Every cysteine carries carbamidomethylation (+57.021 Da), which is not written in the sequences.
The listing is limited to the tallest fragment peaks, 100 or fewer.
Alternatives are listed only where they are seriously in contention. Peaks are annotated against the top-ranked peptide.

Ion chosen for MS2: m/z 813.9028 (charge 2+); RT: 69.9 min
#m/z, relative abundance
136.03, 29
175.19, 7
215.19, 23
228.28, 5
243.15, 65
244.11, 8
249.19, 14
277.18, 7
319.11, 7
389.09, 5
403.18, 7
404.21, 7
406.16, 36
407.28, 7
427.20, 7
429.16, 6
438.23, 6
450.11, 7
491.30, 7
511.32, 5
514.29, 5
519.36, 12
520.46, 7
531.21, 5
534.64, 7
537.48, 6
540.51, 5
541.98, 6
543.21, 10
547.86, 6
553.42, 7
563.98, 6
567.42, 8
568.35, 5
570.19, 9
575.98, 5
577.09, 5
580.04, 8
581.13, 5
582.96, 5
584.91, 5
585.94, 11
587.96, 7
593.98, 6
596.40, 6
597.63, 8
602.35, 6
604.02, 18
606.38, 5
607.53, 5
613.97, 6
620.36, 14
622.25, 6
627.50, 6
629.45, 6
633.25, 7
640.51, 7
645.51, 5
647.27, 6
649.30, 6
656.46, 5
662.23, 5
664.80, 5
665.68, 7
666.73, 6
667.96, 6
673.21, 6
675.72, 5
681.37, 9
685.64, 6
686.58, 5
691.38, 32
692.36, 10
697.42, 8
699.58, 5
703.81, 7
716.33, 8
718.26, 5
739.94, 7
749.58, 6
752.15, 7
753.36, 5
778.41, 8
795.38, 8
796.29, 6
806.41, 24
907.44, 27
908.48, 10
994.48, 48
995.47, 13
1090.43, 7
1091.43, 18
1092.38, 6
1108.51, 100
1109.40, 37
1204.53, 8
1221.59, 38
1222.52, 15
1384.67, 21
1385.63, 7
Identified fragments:
- y1 +R, 175.19
- y3 +GS, 319.11
- y6 +TIS, 620.36
- y7 +A, 691.38
- y8 +D, 806.41
- y9 +T, 907.44
- y10 +S, 994.48
- y11 +N, 1108.51
- y12 +I, 1221.59
- y13 +Y, 1384.67
- b2 +IE, 243.15
- b5 +YIN, 633.25
- a2, 215.19
- a4, 491.30
- y4 or b3, 406.16
- y5 or b4, 519.36
- b10-NH3 or y11-NH3, 1091.43
- b11-NH3 or y12-NH3, 1204.53
- imm Y, 136.03
- y9 M+1, 908.48
- y10 M+1, 995.47
- y11 M+1, 1109.40
- y12 M+1, 1222.52
- y13 M+1, 1385.63
Sequence: IEYINSTDATISGSR
Chance of being right: 0.99
Could also be: none in contention
Modifications: none
Bond coverage: 10 of 14
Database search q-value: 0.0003
Protein's organism: Solanum lycopersicum
Precursor neutral mass: 1625.791 Da
Order not shown by the fragments: I1-E2, T10-S12, G13-S14

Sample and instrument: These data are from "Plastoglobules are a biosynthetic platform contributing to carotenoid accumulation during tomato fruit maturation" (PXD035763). Source species: Solanum lycopersicum. Conditions of this sample: strain: Micro-Tom; material: fruit plastoglobules. The proteins were cleaved with trypsin. Measured on Orbitrap Exploris 480. Expect fragment mass errors of up to 0.5 m/z.